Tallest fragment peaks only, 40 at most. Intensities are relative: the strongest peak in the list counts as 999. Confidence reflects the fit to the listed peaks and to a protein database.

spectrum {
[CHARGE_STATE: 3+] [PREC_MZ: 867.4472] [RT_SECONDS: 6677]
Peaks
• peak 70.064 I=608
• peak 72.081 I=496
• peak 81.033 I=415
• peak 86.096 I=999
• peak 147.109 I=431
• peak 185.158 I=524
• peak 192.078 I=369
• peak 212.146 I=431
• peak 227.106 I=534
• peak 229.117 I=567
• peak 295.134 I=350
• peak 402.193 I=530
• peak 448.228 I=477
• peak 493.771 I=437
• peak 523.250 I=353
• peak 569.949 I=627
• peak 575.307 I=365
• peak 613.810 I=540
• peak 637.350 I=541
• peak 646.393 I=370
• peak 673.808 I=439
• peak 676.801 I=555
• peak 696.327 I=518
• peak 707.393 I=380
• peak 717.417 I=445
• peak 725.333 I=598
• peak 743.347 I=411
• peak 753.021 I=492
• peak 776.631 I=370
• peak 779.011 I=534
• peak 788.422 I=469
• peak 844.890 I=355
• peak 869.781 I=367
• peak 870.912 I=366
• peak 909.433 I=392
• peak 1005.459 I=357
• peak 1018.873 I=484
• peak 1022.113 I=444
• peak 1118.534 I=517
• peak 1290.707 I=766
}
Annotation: 717.417 -> y7 | 1290.707 -> y12 | 229.117 -> b2 | 788.422 -> b7 | 637.350 -> y12-NH3^2 | 70.064 -> imm. P | 72.081 -> imm. V | 86.096 -> imm. L/I
Candidates, best first:
  DLEFVAIFEVFPEFTVAGLESIK: 60%
  something else: 40%
Measured neutral mass: 2599.320 Da

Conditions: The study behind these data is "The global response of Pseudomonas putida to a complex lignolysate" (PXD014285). Origin (species): Pseudomonas putida KT2440. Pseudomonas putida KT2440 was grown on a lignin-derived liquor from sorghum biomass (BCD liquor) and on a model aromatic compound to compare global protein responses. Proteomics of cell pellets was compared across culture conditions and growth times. Conditions of this sample: strain: KT2440; material: cell pellet; time: 10 hours. Digested with trypsin. Run on 6550 iFunnel Q-TOF LC/MS.